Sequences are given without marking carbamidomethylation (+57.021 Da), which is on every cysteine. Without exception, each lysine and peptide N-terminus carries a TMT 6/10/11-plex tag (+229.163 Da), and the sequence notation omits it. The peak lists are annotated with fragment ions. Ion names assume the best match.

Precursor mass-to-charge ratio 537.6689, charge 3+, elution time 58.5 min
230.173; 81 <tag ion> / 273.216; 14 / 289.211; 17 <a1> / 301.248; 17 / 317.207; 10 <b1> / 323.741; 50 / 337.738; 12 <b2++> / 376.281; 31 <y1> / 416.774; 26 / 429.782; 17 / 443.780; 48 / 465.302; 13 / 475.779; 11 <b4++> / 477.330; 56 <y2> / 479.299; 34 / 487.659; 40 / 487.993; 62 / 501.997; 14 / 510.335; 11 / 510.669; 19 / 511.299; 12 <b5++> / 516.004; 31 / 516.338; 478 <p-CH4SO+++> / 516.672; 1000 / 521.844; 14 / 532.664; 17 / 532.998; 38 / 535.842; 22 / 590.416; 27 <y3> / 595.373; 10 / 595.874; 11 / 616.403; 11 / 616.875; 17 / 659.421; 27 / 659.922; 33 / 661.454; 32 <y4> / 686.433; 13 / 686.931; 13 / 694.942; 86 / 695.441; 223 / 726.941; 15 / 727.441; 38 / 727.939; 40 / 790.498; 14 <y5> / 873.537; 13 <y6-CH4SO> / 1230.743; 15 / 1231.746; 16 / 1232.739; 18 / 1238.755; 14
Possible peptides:
  SKM[+15.9949]EAITK, probable, 90%
Modifications: oxidation on M3; Cleavages seen: 7 of 7; Protein: CoA-binding domain protein (Dhaf_3087, B8G049); Position in protein: 269-276; Taxon: Desulfitobacterium hafniense; Measured neutral mass: 1609.985 Da; Order not fixed by the main ion series: none

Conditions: The sample is from Desulfitobacterium hafniense DCB-2. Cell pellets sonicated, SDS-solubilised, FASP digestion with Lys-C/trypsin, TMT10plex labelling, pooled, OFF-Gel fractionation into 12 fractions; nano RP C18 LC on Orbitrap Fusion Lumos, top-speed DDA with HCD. Experimental condition: strain: DCB-2; material: cells; extract: OFF-Gel peptide fraction; fraction: 11. Digestion was done with trypsin. Measured on Orbitrap Fusion Lumos (HCD).